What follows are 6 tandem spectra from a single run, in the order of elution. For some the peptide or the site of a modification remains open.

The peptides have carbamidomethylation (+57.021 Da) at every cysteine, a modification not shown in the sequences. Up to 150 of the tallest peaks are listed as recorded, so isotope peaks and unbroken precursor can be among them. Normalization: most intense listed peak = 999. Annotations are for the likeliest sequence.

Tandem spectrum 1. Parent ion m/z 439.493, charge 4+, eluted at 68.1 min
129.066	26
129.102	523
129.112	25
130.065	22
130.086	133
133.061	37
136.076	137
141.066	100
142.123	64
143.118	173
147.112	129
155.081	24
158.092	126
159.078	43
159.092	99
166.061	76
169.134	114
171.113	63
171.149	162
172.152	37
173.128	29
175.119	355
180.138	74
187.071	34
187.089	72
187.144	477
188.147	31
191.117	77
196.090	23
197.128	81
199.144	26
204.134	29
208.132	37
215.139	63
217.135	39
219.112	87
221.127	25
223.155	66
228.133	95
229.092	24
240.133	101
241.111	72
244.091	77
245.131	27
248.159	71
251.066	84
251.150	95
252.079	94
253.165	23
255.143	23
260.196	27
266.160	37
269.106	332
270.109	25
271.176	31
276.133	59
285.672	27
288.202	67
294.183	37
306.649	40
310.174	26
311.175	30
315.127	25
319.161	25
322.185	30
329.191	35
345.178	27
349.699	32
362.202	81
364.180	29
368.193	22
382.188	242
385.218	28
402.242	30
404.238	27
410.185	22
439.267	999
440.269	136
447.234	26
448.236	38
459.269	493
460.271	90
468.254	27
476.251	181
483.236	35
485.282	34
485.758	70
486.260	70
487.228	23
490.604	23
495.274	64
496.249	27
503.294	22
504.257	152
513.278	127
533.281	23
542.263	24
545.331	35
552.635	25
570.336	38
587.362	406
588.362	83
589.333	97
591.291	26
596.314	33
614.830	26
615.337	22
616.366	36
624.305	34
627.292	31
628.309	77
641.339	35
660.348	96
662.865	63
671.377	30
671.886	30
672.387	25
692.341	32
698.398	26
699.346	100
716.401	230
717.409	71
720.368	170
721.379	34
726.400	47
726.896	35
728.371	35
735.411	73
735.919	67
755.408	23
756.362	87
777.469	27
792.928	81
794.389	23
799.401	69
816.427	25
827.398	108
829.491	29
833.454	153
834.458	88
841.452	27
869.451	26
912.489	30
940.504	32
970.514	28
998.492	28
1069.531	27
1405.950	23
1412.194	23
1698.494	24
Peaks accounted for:
175.119: y1
288.202: y2
402.242: y3
459.269: y4
587.362: y5
294.183: y5^2
716.401: y6
829.491: y7
614.830: y10^2
671.377: y11^2
735.411: y12^2
490.604: y12^3
792.928: y13^2
552.635: y14^3
171.113: b2
158.092: y1-NH3
271.176: y2-NH3
385.218: y3-NH3
570.336: y5-NH3
285.672: y5-NH3^2
698.398: y6-H2O
349.699: y6-H2O^2
940.504: y8-NH3
662.865: y11-NH3^2
726.400: y12-H2O^2
143.118: a2
315.127: int(ADQ)
513.278: int(DQLR)
129.112: imm(R)
460.271: y4 isotope
588.362: y5 isotope
615.337: y10^2 isotope
717.409: y6 isotope
726.896: y12-H2O^2 isotope
735.919: y12^2 isotope
Sequence: VADQLRDQLEKGNLR
Confidence: 0.99
Intensity explained: 27%
Measured neutral mass: 1753.943 Da

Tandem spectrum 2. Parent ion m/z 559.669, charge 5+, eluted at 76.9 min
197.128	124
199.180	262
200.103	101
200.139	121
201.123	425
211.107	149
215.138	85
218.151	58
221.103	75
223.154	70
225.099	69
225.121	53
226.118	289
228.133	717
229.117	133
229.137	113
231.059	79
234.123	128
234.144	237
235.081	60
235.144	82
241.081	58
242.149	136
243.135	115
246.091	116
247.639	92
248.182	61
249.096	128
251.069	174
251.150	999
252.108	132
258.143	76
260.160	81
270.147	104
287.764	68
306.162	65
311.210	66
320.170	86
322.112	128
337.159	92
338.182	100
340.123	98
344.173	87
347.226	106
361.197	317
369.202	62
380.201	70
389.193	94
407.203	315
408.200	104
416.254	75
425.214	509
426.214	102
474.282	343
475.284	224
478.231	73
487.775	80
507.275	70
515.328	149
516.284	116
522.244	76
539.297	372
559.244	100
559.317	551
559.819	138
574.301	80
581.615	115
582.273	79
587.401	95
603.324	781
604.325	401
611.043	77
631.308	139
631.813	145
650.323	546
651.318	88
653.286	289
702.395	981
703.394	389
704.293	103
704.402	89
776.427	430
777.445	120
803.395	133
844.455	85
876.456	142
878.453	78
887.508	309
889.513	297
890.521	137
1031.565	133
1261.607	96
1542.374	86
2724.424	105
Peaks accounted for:
361.197: y2
474.282: y3
603.324: y4
702.395: y5
887.508: y7
487.775: y8^2
1031.565: y9
516.284: y9^2
1261.607: y11
631.308: y11^2
803.395: y14^2
581.615: y15^3
251.150: b2
338.182: b3
425.214: b4
650.323: b6
344.173: y2-NH3
507.275: y9-H2O^2
320.170: b3-H2O
407.203: b4-H2O
223.154: a2
200.103: int(AQ)
201.123: int(VE-CO)
211.107: int(VE-H2O)
215.138: int(EI-CO)
225.099: int(HS)
225.121: int(EI-H2O)
226.118: int(PQ)
229.117: int(VE)
231.059: int(DD)
243.135: int(EI)
246.091: int(NM)
252.108: int(HN)
337.159: int(AQH)
408.200: int(AAQH)
426.214: b4 isotope
475.284: y3 isotope
604.325: y4 isotope
631.813: y11^2 isotope
703.394: y5 isotope
704.402: y5 2nd isotope
Sequence: LHSSPQMAAQHNMVDDGSGKVEIWR selected as M+1
Confidence: 0.85
Intensity explained: 56%
Measured neutral mass: 2793.309 Da (M+1 peak)

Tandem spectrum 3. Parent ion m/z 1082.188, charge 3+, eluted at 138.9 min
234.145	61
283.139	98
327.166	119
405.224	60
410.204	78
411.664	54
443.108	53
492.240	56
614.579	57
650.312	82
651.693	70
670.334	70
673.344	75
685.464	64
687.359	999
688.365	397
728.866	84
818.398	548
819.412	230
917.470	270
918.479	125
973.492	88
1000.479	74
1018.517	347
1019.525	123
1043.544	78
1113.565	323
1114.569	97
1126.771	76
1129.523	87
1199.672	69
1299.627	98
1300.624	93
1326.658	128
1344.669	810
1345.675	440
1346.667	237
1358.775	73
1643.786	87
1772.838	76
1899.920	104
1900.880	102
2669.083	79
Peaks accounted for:
405.224: y3
687.359: y6
818.398: y7
917.470: y8
1018.517: y9
1344.669: y12
1000.479: b10
1113.565: b11
1299.627: b13
650.312: b13^2
670.334: y6-NH3
1326.658: y12-H2O
283.139: int(PGQ)
327.166: int(QPT)
688.365: y6 isotope
918.479: y8 isotope
1019.525: y9 isotope
1114.569: b11 isotope
1300.624: b13 isotope
1345.675: y12 isotope
Sequence: AADGPGDRFIIGESQAGEQPTQTVMPGQVMR selected as M+1
Confidence: 0.80
Alternative assignments: AADGPGDRFIIGESQ(+0.98)AGEQPTQTVMPGQVMR - 0.05
Measured neutral mass: 3243.542 Da (M+1 peak)

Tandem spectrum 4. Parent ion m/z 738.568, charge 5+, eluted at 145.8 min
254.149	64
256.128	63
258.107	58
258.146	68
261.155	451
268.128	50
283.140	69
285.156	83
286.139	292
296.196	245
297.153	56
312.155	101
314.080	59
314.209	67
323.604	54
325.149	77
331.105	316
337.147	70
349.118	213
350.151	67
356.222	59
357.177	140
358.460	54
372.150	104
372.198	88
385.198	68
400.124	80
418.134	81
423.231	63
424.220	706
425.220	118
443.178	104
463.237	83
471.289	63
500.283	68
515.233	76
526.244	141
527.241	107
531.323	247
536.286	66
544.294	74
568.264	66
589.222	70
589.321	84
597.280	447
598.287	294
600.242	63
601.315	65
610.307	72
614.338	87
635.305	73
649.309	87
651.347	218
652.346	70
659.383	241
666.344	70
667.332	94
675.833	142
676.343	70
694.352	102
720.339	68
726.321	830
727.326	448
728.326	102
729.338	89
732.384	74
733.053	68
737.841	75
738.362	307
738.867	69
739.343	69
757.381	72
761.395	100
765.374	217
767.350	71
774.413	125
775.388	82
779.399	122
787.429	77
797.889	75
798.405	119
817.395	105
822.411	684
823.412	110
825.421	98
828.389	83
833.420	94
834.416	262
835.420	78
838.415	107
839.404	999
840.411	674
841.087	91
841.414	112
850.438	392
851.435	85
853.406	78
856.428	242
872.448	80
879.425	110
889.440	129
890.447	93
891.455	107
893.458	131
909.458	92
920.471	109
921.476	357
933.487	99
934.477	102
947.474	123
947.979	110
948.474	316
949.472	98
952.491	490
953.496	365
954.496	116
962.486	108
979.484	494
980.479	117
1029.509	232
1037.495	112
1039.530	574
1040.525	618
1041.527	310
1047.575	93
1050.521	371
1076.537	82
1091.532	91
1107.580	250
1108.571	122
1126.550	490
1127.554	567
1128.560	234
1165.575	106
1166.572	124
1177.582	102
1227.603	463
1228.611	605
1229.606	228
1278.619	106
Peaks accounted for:
261.155: y3
424.220: y4
651.347: y6
779.399: y7
850.438: y8
979.484: y9
1107.580: y10
675.833: y12^2
732.384: y13^2
797.889: y14^2
947.474: y16^2
285.156: b3
856.428: b8
833.420: y8-NH3
610.307: y11-NH3^2
667.332: y12-NH3^2
268.128: b3-NH3
838.415: b8-H2O
839.404: b8-NH3
889.440: b16-NH3^2
357.177: int(LNE)
372.150: int(NEQ)
463.237: int(YWL)
544.294: int(WLML)
425.220: y4 isotope
652.346: y6 isotope
834.416: y8-NH3 isotope
835.420: y8-NH3 2nd isotope
840.411: b8-NH3 isotope
841.414: b8-NH3 2nd isotope
851.435: y8 isotope
947.979: y16^2 isotope
980.479: y9 isotope
Sequence: AVNEQGKEVTEFGNKYWLMLNEKEAQQVYGGK selected as M+1
Confidence: 0.80
Measured neutral mass: 3687.804 Da (M+1 peak)

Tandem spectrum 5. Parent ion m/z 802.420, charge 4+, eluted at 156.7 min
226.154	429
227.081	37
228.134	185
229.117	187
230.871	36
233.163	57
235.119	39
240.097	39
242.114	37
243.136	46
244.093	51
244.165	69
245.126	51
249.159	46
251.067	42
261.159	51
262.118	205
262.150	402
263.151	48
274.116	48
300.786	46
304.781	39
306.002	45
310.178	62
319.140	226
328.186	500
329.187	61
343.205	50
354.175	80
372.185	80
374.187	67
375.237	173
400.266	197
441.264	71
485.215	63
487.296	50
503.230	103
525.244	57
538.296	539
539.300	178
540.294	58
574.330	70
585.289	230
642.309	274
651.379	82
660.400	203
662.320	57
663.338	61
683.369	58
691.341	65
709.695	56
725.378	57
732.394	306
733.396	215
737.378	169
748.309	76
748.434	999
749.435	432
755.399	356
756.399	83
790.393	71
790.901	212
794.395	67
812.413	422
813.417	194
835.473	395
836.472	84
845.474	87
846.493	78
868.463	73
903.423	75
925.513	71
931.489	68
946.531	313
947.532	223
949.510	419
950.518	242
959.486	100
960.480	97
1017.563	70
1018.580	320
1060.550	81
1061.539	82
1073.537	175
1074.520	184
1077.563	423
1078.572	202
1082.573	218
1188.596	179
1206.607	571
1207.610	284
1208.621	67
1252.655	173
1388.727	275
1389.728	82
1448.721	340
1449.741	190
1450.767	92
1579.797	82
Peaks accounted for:
262.150: y2
375.237: y3
538.296: y4
651.379: y5
748.434: y6
835.473: y7
949.510: y8
1077.563: y9
1206.607: y10
1448.721: y13
1579.797: y14
790.393: y14^2
328.186: b3
441.264: b4
1082.573: b10
1252.655: b12
245.126: y2-NH3
931.489: y8-H2O
1060.550: y9-NH3
1188.596: y10-H2O
310.178: b3-H2O
226.154: int(PK)
228.134: int(NI)
229.117: int(VE)
262.118: int(FN)
319.140: int(GFN)
372.185: int(GGKE)
374.187: int(MGGK)
585.289: int(PKTEE)
642.309: int(PKTEEG)
263.151: y2 isotope
329.187: b3 isotope
539.300: y4 isotope
749.435: y6 isotope
790.901: y14^2 isotope
836.472: y7 isotope
950.518: y8 isotope
1078.572: y9 isotope
1207.610: y10 isotope
1208.621: y10 2nd isotope
Sequence: VVELPKTEEGLGFNIMGGKEQNSPIYISR selected as M+1
Confidence: 0.90
Intensity explained: 60%
Measured neutral mass: 3205.651 Da (M+1 peak)

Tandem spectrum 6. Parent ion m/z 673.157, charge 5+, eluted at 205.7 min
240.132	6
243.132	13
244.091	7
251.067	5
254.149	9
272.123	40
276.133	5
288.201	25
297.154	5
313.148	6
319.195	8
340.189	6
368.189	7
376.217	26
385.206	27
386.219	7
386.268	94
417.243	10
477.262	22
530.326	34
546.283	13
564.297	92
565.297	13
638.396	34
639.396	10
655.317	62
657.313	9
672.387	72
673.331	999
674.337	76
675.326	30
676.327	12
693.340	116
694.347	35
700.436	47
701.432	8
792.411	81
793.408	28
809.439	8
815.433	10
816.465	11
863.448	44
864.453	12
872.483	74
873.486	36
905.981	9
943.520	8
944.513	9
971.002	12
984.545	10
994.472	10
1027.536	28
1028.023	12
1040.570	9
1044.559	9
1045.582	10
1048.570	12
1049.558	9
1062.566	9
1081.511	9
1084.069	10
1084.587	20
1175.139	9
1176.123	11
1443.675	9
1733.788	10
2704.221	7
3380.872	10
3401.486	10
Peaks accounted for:
319.195: y3
376.217: y4
477.262: y5
564.297: y6
693.340: y7
792.411: y8
863.448: y9
994.472: y10
1081.511: y11
1048.570: b18^2
1084.069: b19^2
546.283: y6-H2O
675.326: y7-H2O
1175.139: b21-H2O^2
565.297: y6 isotope
676.327: y7-H2O isotope
694.347: y7 isotope
793.408: y8 isotope
864.453: y9 isotope
Sequence: ILDQSEAEKARKELLELEALSMAVESTGTAK selected as M+1
Confidence: 0.90
Intensity explained: 23%
Measured neutral mass: 3360.749 Da (M+1 peak)

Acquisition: The material is from Homo sapiens. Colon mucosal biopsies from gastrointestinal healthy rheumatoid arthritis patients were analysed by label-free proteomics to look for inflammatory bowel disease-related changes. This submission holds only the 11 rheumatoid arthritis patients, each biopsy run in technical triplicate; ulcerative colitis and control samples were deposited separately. enzyme=trypsin. Fragmentation used: HCD.